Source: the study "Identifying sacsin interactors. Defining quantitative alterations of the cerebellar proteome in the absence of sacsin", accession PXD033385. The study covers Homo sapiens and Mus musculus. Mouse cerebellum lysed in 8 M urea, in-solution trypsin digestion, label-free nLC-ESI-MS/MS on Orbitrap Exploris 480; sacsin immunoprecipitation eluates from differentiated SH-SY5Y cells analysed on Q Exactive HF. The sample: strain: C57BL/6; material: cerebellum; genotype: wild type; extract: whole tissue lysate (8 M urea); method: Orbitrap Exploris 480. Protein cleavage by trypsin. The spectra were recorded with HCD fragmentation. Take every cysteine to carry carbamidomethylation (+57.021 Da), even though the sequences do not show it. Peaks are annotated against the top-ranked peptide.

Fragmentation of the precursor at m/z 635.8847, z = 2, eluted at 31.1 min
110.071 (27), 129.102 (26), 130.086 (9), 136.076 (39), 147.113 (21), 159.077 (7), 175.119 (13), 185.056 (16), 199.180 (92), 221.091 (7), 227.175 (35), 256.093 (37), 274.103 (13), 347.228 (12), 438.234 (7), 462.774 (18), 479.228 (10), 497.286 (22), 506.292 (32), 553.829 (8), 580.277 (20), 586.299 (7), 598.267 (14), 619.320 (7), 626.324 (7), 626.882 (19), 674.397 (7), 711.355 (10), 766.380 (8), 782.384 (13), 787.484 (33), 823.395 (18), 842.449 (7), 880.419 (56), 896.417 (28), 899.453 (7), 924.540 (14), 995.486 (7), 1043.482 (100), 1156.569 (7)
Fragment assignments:
147.113	y1
347.228	y3
674.397	b5
787.484	b6
924.540	b7
462.774	b7^2+
506.292	b8^2+
129.102	y1-H2O
130.086	y1-NH3
497.286	b8-H2O^2+
553.829	b9-H2O^2+
626.882	prec-H2O^2+
110.071	H immonium
136.076	Y immonium
What it could be:
#1 RQYLLLHSLK | high
Molecular formula: C59H99N17O14
Intensity explained: 34%
Bonds covered: 5 of 9
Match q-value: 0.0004
Neutral mass: 1269.755 Da
Order not fixed by the main ion series: R1-L5